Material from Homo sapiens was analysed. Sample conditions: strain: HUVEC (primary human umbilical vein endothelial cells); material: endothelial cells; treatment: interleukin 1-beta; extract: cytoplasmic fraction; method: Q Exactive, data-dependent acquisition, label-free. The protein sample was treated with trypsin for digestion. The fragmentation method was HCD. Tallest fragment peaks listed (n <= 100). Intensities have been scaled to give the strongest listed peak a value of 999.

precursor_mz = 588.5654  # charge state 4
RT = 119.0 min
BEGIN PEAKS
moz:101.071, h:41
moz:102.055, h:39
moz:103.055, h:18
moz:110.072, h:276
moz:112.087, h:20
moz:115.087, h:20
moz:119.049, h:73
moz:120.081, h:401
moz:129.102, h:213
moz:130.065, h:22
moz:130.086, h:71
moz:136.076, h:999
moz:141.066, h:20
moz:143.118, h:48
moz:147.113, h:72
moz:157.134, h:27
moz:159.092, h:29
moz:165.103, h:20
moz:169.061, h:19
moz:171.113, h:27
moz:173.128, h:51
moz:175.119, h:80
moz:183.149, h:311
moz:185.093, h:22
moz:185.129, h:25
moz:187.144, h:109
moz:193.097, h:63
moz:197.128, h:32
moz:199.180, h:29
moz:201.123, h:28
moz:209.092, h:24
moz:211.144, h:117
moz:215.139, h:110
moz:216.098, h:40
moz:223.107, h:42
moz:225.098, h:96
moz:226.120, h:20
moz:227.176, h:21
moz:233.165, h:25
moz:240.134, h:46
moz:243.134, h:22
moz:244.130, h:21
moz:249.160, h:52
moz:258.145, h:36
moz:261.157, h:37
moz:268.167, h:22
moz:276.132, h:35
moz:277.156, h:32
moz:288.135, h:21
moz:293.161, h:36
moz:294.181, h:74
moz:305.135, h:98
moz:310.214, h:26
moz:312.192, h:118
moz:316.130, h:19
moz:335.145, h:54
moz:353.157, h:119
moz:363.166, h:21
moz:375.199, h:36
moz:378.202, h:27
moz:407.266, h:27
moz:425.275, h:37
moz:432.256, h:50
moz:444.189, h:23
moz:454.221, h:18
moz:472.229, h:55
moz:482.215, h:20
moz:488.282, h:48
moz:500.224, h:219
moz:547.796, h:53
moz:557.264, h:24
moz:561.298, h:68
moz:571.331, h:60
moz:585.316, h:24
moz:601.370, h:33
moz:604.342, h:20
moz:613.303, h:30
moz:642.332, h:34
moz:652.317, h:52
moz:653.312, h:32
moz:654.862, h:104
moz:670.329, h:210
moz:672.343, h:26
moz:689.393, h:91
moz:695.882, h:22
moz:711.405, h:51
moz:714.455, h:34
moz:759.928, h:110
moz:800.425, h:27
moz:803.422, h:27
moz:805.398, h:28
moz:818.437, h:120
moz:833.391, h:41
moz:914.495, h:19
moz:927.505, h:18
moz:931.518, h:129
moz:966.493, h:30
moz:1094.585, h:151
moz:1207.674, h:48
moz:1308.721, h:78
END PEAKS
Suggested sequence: HSQFLGYPITLYLEKEREK, probability 50%; else HSQFIGYPITLYLEKEREK, probability 50%
Measured neutral mass: 2350.232 Da
Peak labels (top candidate):
136.076: Y immonium
120.081: F immonium
183.149: internal PI-CO
110.072: H immonium
500.224: b4
129.102: y1-H2O
670.329: b6
1094.585: y8
931.518: y7
818.437: y6
353.157: b3
312.192: internal PIT
211.144: internal PI
759.928: y12 2+
215.139: internal IT
187.144: internal IT-CO
654.862: y10 2+
225.098: b2
689.393: y5
1308.721: y10
294.181: internal PIT-H2O
147.113: y1
130.086: y1-NH3
561.298: y4
472.229: a4
335.145: b3-H2O
547.796: y8 2+
652.317: b6-H2O
249.160: internal LY-CO
711.405: y11 2+
432.256: y3
1207.674: y9
143.118: internal LG-CO
833.391: b7
101.071: Q immonium
216.098: internal SQ
102.055: E immonium
261.157: internal FL
425.275: internal PITL
258.145: y2-H2O
276.132: internal QF
642.332: a6
277.156: internal LY
197.128: internal IT-H2O
613.303: b5
805.398: a7
378.202: internal TLY
800.425: y6-H2O
171.113: internal LG
233.165: internal FL-CO
585.316: a5
243.134: internal LE
363.166: internal SQF
482.215: b4-H2O
112.087: R-NH3 immonium
604.342: y9 2+
914.495: y7-NH3